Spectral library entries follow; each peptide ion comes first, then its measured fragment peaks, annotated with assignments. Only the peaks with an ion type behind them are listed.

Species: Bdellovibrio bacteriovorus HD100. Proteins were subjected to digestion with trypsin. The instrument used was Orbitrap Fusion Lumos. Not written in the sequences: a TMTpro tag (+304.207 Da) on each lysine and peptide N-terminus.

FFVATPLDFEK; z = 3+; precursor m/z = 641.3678
120.081	18	imm F
183.149	28	int. PL-CO
211.144	13	int. PL
305.214	12	intact tag
326.171	66	int. PLD
424.289	9	a1
427.219	6	int. TPLD
451.319	86	y1
452.283	43	b1
526.802	15	y6++
562.351	13	y2-H2O
571.355	10	a2
580.362	70	y2
599.351	99	b2
670.423	11	a3
698.419	100	b3
727.429	48	y3
769.456	87	b4
842.452	54	y4
852.494	30	b5-H2O
870.503	54	b5
955.542	15	y5
1052.592	15	y6
Chance of being right: 99%

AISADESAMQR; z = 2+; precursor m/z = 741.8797
260.106	7	int. MQ
286.151	11	y2-NH3
305.214	9	intact tag
348.256	11	a1
376.251	41	b1
417.190	11	y3-NH3
489.335	27	b2
505.254	5	y4
576.368	12	b3
592.286	40	y5
647.404	11	b4
703.316	5	y6-H2O
721.328	100	y6
732.875	14	p-H2O++
762.430	34	b5
836.354	7	y7
891.472	13	b6
907.389	11	y8
960.492	6	b7-H2O
978.506	13	b7
994.423	27	y9
1049.543	19	b8
1107.508	33	y10
1180.581	7	b9
Chance of being right: 99%

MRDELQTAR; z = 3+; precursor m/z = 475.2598
175.119	100	y1
246.156	9	y2
305.214	12	intact tag
347.202	10	y3
354.194	10	b3++
418.714	14	b4++
436.252	9	b1
539.289	30	b6++
588.346	34	y5
589.809	16	b7++
717.389	25	y6
832.417	26	y7
971.488	18	y8-NH3
Chance of being right: 99%

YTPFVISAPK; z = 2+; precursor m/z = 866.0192
245.128	4	int. PF
305.213	9	intact tag
344.196	5	int. PFV
440.282	11	a1
451.321	10	y1
468.277	41	b1
541.329	8	a2
548.372	100	y2
569.324	49	b2
619.411	14	y3
706.440	28	y4
785.451	6	a4
813.447	18	b4
819.526	19	y5
884.519	5	a5
912.511	31	b5
918.588	4	y6
1025.597	19	b6
1094.614	5	b7-H2O
1112.626	12	b7
1162.714	15	y8
1165.657	11	b8-H2O
1183.661	10	b8
Chance of being right: 99%

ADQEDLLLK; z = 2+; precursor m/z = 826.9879
305.214	26	intact tag
376.251	18	b1
451.320	100	y1
491.279	25	b2
564.403	21	y2
863.403	24	b5
976.485	19	b6
1089.574	17	b7
Chance of being right: 99%

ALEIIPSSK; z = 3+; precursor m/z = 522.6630
305.215	6	intact tag
348.257	2	a1
361.721	24	y4++
376.252	12	b1
451.320	34	y1
489.335	16	b2
538.352	28	y2
590.384	7	a3
618.377	100	b3
625.383	35	y3
703.471	8	a4
704.425	3	y4-H2O
722.436	48	y4
731.461	62	b4
816.550	2	a5
844.545	10	b5
Chance of being right: 99%